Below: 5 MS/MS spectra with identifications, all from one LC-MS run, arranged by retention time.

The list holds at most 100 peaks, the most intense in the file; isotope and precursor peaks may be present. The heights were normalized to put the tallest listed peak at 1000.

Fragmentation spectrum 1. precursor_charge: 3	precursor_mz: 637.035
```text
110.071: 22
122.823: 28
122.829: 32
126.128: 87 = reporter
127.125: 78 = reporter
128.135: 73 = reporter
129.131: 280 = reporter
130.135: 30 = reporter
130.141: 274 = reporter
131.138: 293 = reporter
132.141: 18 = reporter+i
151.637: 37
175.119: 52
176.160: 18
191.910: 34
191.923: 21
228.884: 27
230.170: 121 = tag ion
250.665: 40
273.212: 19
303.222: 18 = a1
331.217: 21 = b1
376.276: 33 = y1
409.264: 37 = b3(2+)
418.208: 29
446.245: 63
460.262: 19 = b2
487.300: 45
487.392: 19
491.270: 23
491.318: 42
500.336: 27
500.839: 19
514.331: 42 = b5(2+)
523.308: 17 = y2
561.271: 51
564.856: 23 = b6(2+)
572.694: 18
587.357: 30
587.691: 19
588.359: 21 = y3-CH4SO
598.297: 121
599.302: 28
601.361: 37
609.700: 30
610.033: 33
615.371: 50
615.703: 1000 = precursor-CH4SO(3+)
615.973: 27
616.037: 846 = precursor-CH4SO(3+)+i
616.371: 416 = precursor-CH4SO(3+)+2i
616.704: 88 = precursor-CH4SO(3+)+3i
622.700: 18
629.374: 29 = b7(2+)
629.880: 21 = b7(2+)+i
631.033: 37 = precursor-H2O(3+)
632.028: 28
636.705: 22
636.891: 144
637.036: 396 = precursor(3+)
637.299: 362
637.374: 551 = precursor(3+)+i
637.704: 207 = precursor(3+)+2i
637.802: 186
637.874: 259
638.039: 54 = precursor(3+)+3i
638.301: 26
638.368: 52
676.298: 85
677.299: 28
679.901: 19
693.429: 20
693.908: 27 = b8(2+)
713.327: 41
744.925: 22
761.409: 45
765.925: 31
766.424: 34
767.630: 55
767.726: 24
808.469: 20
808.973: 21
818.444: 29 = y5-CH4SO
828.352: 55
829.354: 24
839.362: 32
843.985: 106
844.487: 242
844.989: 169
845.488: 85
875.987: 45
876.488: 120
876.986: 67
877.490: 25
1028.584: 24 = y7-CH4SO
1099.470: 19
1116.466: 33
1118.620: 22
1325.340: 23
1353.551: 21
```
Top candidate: (tmt)-TEK(tmt)PITEEM(ox)K(tmt)
Confidence in the match: highly likely
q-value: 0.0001 | Residues whose order the peaks leave open: P4-I5

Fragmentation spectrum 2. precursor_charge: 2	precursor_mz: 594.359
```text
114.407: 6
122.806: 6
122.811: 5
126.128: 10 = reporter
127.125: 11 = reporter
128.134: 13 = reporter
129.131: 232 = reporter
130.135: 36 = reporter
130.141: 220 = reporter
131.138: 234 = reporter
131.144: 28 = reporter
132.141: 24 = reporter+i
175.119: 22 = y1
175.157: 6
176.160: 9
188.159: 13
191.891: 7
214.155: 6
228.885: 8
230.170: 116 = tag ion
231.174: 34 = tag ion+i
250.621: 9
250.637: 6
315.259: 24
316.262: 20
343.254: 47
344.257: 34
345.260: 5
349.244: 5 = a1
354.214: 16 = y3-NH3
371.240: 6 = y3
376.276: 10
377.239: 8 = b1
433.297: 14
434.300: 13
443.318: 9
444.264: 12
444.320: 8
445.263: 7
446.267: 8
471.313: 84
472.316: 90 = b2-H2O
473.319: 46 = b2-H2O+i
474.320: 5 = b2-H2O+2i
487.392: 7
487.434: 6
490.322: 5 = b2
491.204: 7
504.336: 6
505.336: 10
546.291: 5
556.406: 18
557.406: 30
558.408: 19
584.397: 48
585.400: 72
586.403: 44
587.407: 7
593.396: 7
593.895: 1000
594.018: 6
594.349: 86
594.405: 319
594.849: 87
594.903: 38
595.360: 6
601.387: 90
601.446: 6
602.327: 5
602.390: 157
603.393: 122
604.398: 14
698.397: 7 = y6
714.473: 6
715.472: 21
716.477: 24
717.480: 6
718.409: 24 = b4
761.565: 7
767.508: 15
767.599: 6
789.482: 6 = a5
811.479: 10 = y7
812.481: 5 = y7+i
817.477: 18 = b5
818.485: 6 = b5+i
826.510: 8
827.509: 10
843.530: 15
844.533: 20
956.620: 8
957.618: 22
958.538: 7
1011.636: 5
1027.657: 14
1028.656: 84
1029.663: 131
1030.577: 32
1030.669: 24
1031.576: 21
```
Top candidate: (tmt)-FINNVPVR
Confidence in the match: highly likely
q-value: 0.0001 | Residues whose order the peaks leave open: P6-V7

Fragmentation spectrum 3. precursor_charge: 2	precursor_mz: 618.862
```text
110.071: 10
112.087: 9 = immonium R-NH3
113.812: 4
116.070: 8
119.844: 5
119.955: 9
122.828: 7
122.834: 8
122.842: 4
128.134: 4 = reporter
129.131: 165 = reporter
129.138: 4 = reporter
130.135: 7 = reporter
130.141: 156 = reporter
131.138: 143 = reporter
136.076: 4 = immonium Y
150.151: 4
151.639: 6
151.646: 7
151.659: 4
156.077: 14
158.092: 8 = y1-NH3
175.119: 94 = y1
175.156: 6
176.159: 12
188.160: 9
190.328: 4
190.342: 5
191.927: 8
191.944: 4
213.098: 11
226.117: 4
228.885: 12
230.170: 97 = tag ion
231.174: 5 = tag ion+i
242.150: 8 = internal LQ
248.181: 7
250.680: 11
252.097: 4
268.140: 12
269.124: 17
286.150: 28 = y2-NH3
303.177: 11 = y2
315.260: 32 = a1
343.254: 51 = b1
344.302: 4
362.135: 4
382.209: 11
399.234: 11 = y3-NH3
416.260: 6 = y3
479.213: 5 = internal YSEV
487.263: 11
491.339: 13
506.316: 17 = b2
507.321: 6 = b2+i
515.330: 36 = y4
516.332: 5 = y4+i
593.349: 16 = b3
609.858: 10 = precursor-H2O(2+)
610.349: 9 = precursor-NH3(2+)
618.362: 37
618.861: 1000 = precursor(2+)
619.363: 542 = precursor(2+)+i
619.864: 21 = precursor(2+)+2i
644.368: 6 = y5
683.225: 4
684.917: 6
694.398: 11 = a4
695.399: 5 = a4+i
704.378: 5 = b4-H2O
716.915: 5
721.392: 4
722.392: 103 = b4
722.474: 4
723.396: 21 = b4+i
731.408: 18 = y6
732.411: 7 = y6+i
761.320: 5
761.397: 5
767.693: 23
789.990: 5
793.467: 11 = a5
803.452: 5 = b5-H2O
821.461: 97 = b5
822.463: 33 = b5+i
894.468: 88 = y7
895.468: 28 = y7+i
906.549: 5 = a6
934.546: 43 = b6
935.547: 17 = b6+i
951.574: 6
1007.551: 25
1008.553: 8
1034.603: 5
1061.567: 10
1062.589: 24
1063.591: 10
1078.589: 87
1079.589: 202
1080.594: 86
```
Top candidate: (tmt)-IYSEVLQR
Confidence in the match: almost certain
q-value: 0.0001 | Residues whose order the peaks leave open: none

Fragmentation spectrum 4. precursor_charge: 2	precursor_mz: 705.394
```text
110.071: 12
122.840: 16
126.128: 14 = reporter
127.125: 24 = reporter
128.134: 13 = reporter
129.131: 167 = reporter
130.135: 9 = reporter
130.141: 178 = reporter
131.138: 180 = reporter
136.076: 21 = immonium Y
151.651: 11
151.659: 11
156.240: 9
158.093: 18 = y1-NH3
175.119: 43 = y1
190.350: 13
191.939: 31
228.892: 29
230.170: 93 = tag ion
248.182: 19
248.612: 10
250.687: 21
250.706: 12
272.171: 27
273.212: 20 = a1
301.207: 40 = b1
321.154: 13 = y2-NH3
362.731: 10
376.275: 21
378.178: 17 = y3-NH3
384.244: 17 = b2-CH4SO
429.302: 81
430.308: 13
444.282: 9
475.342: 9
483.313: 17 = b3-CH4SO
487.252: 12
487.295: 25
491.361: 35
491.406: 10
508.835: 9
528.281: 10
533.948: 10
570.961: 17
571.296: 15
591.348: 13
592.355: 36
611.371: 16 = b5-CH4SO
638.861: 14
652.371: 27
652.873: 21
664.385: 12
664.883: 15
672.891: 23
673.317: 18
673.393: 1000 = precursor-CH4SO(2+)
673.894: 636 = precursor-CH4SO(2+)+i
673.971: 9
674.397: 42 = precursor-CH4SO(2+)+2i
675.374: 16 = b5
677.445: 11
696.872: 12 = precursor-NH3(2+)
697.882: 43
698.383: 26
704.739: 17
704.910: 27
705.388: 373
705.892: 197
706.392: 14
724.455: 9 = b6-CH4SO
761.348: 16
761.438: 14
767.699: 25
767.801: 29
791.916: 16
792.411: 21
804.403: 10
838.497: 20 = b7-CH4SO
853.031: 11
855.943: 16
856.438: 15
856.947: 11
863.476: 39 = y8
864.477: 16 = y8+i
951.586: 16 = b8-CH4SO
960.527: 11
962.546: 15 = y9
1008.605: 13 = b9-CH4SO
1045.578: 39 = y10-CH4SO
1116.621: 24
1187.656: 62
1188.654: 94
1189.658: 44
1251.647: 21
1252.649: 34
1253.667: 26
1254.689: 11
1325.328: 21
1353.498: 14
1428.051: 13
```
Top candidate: (tmt)-AM(ox)VGALNLGYR
Confidence in the match: highly likely
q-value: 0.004 | Residues whose order the peaks leave open: G4-A5, L6-Y10

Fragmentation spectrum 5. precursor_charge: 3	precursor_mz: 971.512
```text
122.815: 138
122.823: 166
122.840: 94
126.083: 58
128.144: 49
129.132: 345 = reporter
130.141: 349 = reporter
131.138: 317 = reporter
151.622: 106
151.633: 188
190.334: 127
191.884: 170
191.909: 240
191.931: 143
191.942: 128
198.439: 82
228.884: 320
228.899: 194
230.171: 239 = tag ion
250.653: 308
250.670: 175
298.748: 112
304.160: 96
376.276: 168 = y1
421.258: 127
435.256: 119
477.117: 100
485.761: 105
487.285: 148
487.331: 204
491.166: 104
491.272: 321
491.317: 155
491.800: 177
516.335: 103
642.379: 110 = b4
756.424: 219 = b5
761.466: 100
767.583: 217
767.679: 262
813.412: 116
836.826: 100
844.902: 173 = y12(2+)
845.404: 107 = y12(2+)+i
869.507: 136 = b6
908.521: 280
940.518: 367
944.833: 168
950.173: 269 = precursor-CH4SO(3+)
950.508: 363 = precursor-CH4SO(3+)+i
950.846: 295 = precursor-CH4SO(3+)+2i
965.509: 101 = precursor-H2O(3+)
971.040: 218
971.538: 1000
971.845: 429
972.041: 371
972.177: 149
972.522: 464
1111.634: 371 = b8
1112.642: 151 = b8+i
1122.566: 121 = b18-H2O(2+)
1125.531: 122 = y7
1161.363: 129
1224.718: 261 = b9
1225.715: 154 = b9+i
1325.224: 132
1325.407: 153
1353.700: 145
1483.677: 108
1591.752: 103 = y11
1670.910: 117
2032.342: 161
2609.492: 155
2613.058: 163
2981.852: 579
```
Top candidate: (tmt)-NGIQNILEIPLTDHEEESM(ox)QK(tmt)
Confidence in the match: highly likely
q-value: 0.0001 | Residues whose order the peaks leave open: N1-Q4, L7-E8, L11-H14, E15-Q20

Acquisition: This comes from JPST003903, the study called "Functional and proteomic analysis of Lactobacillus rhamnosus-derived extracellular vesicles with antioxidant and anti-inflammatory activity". The sample was obtained from Lacticaseibacillus rhamnosus. Recorded for this sample: strain: BS-Pro-8 (KCTC 15876BP); material: bacterial vesicles (extracellular vesicles and cell-derived vesicles, pooled); method: TMT 6-plex, nano-LC C18, Orbitrap Exploris 480; tmt channels: extracellular vesicles and cell-derived vesicles. Proteins were digested with trypsin. These are HCD spectra.